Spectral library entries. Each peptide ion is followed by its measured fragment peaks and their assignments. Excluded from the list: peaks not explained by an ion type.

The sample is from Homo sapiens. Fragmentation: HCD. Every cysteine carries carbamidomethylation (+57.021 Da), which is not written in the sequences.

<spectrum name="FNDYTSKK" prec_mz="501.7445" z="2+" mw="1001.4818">
<mzs>120.0807 129.1020 130.0860 136.0754 147.1124 198.1231 216.1337 230.0764 234.1226 245.0913 251.1018 257.1963 262.1178 265.1168 275.2072 279.0967 299.1709 317.1813 344.2287 360.1174 362.1349 362.2383 377.1444 380.1431 393.1385 419.6995 428.2122 445.2763 463.2863 480.2442 493.2352 608.3380 626.3489 723.3644 741.3752 837.4082 838.3929 855.4178</mzs>
<intensities>999 208 55 60 67 24 136 32 20 121 43 22 135 14 54 24 14 40 17 43 25 87 87 25 28 21 33 17 138 15 34 29 184 46 297 20 114 188</intensities>
<assignment>"imm(F)" "y_1-18" "y_1-17" "imm(Y)" "y_1" "int(SK-18)" "int(SK)" "int(ND)" "a_2" "b_2-17" "int(DY-28)" "y_2-18" "b_2" "int(YT)" "y_2" "int(DY)" "int(TSK-18)" "int(TSK)" "y_3-18" "b_3-17" "int(DYT-18)" "y_3" "b_3" "int(DYT)" "int(NDY)" "y_7-17^2" "y_7^2" "y_4-18" "y_4" "int(YTSK)" "prec-17^2" "y_5-18" "y_5" "y_6-18" "y_6" "y_7-18" "y_7-17" "y_7"</assignment>
</spectrum>
Assignment confidence: very high, 99%